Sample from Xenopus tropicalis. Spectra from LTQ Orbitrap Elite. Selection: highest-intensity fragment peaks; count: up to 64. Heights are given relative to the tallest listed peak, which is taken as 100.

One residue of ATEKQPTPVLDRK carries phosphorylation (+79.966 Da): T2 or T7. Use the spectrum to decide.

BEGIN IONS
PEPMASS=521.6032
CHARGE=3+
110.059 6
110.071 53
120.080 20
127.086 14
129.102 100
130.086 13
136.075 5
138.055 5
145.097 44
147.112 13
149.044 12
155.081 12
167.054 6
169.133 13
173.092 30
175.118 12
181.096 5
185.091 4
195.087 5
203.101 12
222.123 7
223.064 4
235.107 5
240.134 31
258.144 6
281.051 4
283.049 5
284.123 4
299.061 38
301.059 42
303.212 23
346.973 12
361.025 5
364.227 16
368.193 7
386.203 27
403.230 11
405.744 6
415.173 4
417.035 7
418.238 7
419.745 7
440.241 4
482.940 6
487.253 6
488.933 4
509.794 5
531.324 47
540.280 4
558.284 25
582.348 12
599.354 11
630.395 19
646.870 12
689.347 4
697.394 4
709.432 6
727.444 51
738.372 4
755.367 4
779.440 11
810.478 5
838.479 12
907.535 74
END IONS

site: T7 | peptide: ATEKQPT(ph)PVLDRK. ion(s): b2+ at 173.092 and b5+ at 558.284 | fits: T7 | does not fit: T2.

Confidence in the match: 0.99
Peaks accounted for: 129.102 is y1-H2O+, 130.086 is y1-NH3+, 145.097 is a2+, 147.112 is y1+, 155.081 is b2-H2O+, 173.092 is b2+, 240.134 is int. EK-H2O, 258.144 is int. EK, 284.123 is b3-H2O+, 303.212 is y2+, 364.227 is y6++, 368.193 is int. EKQ-H2O, 386.203 is int. EKQ, 405.744 is y7-H3PO4++, 418.238 is y3+, 487.253 is int. TEKQ, 488.933 is p-H3PO4+++, 531.324 is y4+, 540.280 is b5-H2O+, 558.284 is b5+, 582.348 is y10-H3PO4++, 630.395 is y5+, 646.870 is y11-H3PO4++, 697.394 is y12-H3PO4++, 709.432 is y6-H2O+, 727.444 is y6+, 738.372 is b7-H3PO4+, 810.478 is y7-H3PO4+, 907.535 is y8-H3PO4+